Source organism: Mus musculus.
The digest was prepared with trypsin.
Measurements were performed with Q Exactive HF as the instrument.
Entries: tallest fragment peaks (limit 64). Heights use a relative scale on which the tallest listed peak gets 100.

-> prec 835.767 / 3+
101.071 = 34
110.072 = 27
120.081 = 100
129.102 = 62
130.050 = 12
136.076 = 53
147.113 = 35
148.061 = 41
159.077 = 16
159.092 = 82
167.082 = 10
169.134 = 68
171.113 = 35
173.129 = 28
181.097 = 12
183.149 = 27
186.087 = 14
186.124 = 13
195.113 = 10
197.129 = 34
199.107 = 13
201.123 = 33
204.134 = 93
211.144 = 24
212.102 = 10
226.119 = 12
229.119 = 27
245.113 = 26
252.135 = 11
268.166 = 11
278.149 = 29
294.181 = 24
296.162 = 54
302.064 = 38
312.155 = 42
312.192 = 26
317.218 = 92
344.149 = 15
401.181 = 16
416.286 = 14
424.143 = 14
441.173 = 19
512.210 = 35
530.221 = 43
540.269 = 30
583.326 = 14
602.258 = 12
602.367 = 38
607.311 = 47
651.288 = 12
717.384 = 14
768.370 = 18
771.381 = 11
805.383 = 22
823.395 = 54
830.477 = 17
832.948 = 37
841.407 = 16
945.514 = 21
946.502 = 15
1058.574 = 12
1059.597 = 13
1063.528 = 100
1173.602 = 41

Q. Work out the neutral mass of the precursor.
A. 2504.279 Da, calculated as (m/z − 1.00728) × 3.

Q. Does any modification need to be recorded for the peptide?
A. No, none to report.

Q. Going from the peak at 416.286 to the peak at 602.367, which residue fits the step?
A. For a gap of 186.081, the match is tryptophan (W), with residue mass 186.079.

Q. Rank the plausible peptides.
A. TGQGDAPLTPPTPVDLDLDWVLGK
Match probability: 0.99
Not ruled out: none close

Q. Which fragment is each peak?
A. Q immonium 101.071; y1-18 129.102; y1 147.113; b2 159.077; W immonium 159.092; y2-18 186.124; y2 204.134; internal-TPP-18 278.149; internal-PLT-18 294.181; internal-TPP 296.162; internal-PVD 312.155; internal-PLT 312.192; y3 317.218; internal-DWV 401.181; y4 416.286; b5-18 441.173; b6-18 512.210; b6 530.221; internal-PVDLD 540.269; y5 602.367; internal-PPTPVD 607.311; y6 717.384; b9-18 823.395; y7 830.477; y15^2 832.948; b9 841.407; y8 945.514; y9 1058.574; y10 1173.602